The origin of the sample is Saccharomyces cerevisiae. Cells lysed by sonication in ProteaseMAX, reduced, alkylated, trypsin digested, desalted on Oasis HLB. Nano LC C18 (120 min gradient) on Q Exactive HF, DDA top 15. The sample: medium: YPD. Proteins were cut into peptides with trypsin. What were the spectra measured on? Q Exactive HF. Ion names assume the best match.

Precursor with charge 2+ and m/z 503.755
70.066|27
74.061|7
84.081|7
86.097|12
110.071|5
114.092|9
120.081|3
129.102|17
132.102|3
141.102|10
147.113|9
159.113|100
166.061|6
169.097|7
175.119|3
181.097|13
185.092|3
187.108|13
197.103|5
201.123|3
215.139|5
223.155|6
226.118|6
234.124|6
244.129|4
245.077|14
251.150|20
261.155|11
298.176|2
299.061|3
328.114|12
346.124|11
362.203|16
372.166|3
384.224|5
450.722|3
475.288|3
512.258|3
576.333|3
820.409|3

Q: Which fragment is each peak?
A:
74.061 → immonium T
84.081 → immonium K-NH3
86.097 → immonium L/I
129.102 → y1-H2O
147.113 → y1
159.113 → a2
169.097 → b2-H2O
187.108 → b2
215.139 → int(TI)
244.129 → y2-NH3
245.077 → int(DE)
261.155 → y2
328.114 → int(DET-H2O)
346.124 → int(DET)
362.203 → y3
475.288 → y4
576.333 → y5
820.409 → y7

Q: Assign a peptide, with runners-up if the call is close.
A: SVDETITNK
Match confidence: 99%